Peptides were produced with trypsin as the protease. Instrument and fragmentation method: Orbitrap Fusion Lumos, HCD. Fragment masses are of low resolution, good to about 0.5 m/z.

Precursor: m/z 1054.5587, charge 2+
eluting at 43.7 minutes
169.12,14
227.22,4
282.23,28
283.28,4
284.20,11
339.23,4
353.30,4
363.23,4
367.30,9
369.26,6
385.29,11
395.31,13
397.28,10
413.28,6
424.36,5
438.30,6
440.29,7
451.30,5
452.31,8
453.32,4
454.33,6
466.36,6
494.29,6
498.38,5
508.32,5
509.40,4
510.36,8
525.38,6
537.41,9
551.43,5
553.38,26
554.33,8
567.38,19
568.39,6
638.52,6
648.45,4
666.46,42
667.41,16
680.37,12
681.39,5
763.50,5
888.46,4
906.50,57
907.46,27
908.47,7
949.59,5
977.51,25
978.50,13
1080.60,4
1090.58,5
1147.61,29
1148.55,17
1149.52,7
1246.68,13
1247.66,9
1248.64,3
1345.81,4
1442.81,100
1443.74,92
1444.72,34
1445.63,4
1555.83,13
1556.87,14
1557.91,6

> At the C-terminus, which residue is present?
The residue is lysine (K).

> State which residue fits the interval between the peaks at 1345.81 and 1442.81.
The difference is 97.00, which corresponds to proline (P), residue mass 97.05.

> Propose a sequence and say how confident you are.
GVDPALLPVVGIAPEWMSEK - confident, 99%

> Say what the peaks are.
363.23 y3
369.26 b4
440.29 b5
494.29 y4
525.38 a6
553.38 b6
554.33 b6 isotope
638.52 a7
648.45 b7-H2O
666.46 b7
667.41 b7 isotope
680.37 y5
681.39 y5 isotope
763.50 b8
888.46 y7-H2O
906.50 y7
907.46 y7 isotope
977.51 y8
978.50 y8 isotope
1090.58 y9
1147.61 y10
1148.55 y10 isotope
1246.68 y11
1247.66 y11 isotope
1345.81 y12
1442.81 y13
1443.74 y13 isotope
1555.83 y14
1556.87 y14 isotope

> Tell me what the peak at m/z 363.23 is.
The m/z 363.23 peak is y3, meaning the last 3 residues (SEK), charge 1+.